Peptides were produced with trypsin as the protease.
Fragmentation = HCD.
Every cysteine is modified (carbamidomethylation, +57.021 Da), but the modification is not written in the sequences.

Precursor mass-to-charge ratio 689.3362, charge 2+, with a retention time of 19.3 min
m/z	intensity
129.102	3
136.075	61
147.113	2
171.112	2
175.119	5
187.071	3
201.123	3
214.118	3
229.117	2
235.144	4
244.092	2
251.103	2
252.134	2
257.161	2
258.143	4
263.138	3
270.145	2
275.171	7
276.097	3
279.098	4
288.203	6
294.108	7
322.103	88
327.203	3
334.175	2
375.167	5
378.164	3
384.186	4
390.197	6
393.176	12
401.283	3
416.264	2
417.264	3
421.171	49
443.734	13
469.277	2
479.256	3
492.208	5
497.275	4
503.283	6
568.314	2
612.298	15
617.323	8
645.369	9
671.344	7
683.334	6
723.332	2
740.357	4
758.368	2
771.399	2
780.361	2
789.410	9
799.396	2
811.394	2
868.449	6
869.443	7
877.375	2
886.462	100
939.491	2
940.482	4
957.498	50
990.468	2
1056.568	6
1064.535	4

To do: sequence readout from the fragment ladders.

Precursor neutral mass is 1376.658 Da (m/z 689.3362, charge state 2+).

y ladder (C-terminus first), start = water + proton (19.018):
y1 147.113: +128.095 = K
y2 275.171: +128.058 = Q
y3 390.197: +115.026 = D
y4 503.283: +113.086 = L/I
y5 617.323: +114.040 = N
y7 789.410: +172.087 = a gap that could be A + T
y8 886.462: +97.052 = P
y9 957.498: +71.036 = A
y10 1056.568: +99.070 = V
End of the y ladder to MH+: 321.10 = an unread stretch

The b series goes from the N-terminus, and its starting value is a proton (1.007):
b? 322.103: +321.096 = an unread stretch
b? 421.171: +99.068 = V
b? 492.208: +71.037 = A

These steps get as far as <gap 321.096>VAP<gap 172.087>NLDQK, leaving the gaps open. Leu and Ile weigh the same, so both are written L.

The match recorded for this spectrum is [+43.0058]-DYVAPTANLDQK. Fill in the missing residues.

321.096 = [+43.0058]-DY (calculated 321.096)
172.087 = TA (calculated 172.085)
Calculated mass 1376.657 Da; observed 1376.658 Da.

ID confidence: high
Ion assignments: 147.113 = y1, 275.171 = y2, 390.197 = y3, 503.283 = y4, 617.323 = y5, 789.410 = y7, 886.462 = y8, 443.734 = y8^2+, 957.498 = y9, 479.256 = y9^2+, 1056.568 = y10, 322.103 = b2, 421.171 = b3, 492.208 = b4, 129.102 = y1-18, 257.161 = y2-18, 258.143 = y2-17, 771.399 = y7-18, 868.449 = y8-18, 869.443 = y8-17, 939.491 = y9-18, 294.108 = a2, 393.176 = a3, 171.112 = internal VA, 201.123 = internal LD-28, 229.117 = internal LD, 235.144 = internal YV-28, 244.092 = internal DQ, 252.134 = internal APT-18, 263.138 = internal YV, 270.145 = internal APT, 334.175 = internal YVA, 384.186 = internal PTAN, 612.298 = internal PTANLD, 136.075 = immonium Y